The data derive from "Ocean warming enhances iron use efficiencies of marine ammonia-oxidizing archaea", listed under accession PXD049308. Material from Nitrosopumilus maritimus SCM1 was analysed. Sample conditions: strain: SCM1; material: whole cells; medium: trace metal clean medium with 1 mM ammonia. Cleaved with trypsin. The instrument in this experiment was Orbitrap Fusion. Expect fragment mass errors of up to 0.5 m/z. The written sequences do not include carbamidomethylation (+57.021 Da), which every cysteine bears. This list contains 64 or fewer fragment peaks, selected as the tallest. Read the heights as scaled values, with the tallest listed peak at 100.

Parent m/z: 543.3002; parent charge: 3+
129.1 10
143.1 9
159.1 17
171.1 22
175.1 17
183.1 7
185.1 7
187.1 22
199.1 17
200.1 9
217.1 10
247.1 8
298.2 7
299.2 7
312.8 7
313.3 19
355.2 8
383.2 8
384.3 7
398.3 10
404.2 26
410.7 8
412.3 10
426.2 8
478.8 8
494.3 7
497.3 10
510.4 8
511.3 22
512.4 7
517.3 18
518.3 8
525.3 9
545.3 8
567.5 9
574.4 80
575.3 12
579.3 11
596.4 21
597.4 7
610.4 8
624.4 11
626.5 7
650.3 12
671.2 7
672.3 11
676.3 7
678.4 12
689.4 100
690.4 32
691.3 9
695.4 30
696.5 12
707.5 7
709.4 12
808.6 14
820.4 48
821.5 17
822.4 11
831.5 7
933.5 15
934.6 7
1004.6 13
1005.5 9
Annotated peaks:
175.1 y(1)
404.2 y(3)
517.3 y(4)
574.4 y(5)
689.4 y(6)
820.4 y(7)
410.7 y(7)++
933.5 y(8)
1004.6 y(9)
199.1 b(2)
398.3 b(4)
511.3 b(5)
624.4 b(6)
695.4 b(7)
808.6 b(8)
672.3 y(6)-NH3
171.1 a(2)
512.4 b(5) isotope
518.3 y(4) isotope
575.3 y(5) isotope
690.4 y(6) isotope
696.5 b(7) isotope
821.5 y(7) isotope
934.6 y(8) isotope
1005.5 y(9) isotope
Proposed peptides:
* VVAQLLALMDGLNDR - very strong, 99%
Modifications: none
Chemical formula: C70H122N20O22S
Precursor error: +1.5 ppm
Bond coverage: 11 of 14
Protein: AAA family ATPase, CDC48 subfamily (Nmar_1223, A9A5W4)
Species: Nitrosopumilus maritimus
Precursor neutral mass: 1626.879 Da